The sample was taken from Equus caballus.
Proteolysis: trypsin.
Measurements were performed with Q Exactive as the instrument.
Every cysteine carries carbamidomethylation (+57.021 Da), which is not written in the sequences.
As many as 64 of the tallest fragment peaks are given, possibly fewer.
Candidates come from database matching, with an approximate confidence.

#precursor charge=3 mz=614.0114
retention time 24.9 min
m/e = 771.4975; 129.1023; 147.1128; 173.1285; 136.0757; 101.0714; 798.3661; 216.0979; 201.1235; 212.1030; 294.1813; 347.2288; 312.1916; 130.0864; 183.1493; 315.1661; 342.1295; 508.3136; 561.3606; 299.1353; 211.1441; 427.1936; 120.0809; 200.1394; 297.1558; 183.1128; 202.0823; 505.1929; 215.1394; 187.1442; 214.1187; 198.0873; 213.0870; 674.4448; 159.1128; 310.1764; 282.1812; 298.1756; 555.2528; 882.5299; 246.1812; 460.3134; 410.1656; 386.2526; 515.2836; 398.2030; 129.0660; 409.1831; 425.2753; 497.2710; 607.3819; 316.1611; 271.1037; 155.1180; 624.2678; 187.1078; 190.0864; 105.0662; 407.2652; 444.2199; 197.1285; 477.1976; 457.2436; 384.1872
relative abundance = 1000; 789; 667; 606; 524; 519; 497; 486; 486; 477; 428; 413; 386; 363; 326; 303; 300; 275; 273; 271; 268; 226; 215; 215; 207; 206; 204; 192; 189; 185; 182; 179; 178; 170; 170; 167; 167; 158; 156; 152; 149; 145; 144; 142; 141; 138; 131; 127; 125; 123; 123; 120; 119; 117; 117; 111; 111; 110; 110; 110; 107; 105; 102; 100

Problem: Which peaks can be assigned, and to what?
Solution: 147.1128 [y_1], 246.1812 [y_2], 347.2288 [y_3], 460.3134 [y_4], 561.3606 [y_5], 674.4448 [y_6], 771.4975 [y_7], 386.2526 [y_7^2+], 201.1235 [b_2], 515.2836 [b_5], 129.1023 [y_1-H2O], 130.0864 [y_1-NH3], 882.5299 [y_8-NH3], 183.1128 [b_2-H2O], 282.1812 [b_3-H2O], 497.2710 [b_5-H2O], 173.1285 [a_2], 294.1813 [internal PLT-H2O], 297.1558 [internal VNT-H2O], 299.1353 [internal PNS], 312.1916 [internal PLT], 315.1661 [internal VNT], 425.2753 [internal PLTI], 427.1936 [internal NTPN], 555.2528 [internal PNSQQ], 101.0714 [immonium Q]

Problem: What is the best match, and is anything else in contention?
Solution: LSVNTPNSQQPLTITVK (99%)

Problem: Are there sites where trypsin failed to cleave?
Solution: Missed cleavages: none.

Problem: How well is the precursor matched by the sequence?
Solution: From the calculated m/z, 614.0107, an error of +1.2 ppm follows.

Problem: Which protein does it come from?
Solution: Complement C3 (C3, A0A9L0SDT3), residues 407 to 423.

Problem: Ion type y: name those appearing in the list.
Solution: y1, y2, y3, y4, y5, y6 and y7.